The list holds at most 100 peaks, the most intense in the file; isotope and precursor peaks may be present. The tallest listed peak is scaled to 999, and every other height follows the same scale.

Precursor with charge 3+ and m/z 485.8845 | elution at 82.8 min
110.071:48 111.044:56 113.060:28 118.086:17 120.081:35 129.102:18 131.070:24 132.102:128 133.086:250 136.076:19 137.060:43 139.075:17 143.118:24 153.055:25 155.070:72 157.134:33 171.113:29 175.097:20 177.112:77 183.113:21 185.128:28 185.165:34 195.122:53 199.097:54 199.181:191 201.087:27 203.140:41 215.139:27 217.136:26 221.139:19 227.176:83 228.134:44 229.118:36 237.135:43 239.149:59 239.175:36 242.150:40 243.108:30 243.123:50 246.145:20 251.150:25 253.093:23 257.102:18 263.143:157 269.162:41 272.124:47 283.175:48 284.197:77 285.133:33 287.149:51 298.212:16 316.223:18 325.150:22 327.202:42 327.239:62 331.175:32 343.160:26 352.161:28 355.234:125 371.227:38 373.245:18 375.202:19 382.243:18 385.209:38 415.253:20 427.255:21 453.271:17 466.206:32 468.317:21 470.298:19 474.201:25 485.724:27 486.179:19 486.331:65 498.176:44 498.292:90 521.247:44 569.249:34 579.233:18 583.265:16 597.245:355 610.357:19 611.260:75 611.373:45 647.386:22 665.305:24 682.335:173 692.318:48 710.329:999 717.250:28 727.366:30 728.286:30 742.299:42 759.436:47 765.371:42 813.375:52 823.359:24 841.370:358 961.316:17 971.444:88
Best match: FHDDSDEDLLHI (0.90)
Modifications: none
Monoisotopic mass: 1454.6314 Da
Cleavages seen: 7 of 11
Protein match: Cation-independent mannose-6-phosphate receptor (IGF2R, P11717)
Protein positions: 2480-2491
Species: Homo sapiens
Observed mass: 1454.632 Da
Stretches of unproven order: F1-H2, D3-D6
Ion assignments: [(110.071, "H immonium"), (120.081, "F immonium"), (132.102, "y1"), (251.150, "y2-H2O"), (269.162, "y2"), (285.133, "b2"), (382.243, "y3"), (610.357, "y5"), (717.250, "b6"), (961.316, "b8")]
Probably mixed in: VHDGGMLML (2+), giving b2 237.135, y2 263.143, b3 352.161, b5 466.206, b6 597.245, b7 710.329, b8 841.370

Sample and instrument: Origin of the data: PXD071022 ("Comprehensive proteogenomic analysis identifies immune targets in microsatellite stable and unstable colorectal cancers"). The biological material was derived from Homo sapiens. The sample: material: primary tumor tissue (colon); clinical group: colorectal adenocarcinoma; extract: HLA class I peptides (W6/32 immunoprecipitation). Data were acquired on peptides that had not been treated with a protease. The mass spectrometer was Orbitrap Ascend.